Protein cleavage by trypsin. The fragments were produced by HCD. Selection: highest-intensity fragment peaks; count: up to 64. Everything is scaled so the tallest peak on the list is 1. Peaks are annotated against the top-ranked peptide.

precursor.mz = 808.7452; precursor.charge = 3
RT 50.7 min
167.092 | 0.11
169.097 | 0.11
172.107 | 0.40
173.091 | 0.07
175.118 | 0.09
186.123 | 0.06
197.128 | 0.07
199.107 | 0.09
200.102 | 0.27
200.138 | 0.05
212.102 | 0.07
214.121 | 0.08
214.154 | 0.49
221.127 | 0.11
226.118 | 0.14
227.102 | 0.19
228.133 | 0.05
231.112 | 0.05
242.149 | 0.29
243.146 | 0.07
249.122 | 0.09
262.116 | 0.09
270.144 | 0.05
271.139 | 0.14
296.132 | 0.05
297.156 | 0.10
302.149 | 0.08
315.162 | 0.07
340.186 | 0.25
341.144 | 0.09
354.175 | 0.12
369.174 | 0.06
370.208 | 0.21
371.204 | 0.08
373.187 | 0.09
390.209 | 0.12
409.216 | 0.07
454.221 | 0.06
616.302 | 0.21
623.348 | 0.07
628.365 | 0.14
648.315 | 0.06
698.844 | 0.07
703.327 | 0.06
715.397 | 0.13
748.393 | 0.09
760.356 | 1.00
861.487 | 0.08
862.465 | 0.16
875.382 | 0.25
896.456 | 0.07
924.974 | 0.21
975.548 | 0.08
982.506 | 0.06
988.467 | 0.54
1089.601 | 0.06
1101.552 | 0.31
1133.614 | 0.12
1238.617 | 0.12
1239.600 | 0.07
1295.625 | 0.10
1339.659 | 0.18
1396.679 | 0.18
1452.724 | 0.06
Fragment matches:
  175.118 y(1)
  390.209 y(3)
  616.302 y(5)
  703.327 y(6)
  760.356 y(7)
  875.382 y(8)
  988.467 y(9)
  1101.552 y(10)
  1295.625 y(11)
  648.315 y(11)(2+)
  1396.679 y(12)
  698.844 y(12)(2+)
  924.974 y(16)(2+)
  214.121 b(3)
  315.162 b(4)
  297.156 b(4)-18
  186.123 a(3)
  340.186 internal PEL
  341.144 internal NPE
  409.216 internal ITH[Carbamidomethyl]
  748.393 internal PELITH[Carbamidomethyl]
First choice: AAATFNPELITH[Carbamidomethyl]ILDGSPENTR
ID confidence: weak
Also possible: [Carbamidomethyl]-AAATFNPELITHILDGSPENTR (weak)
Precursor neutral mass: 2423.214 Da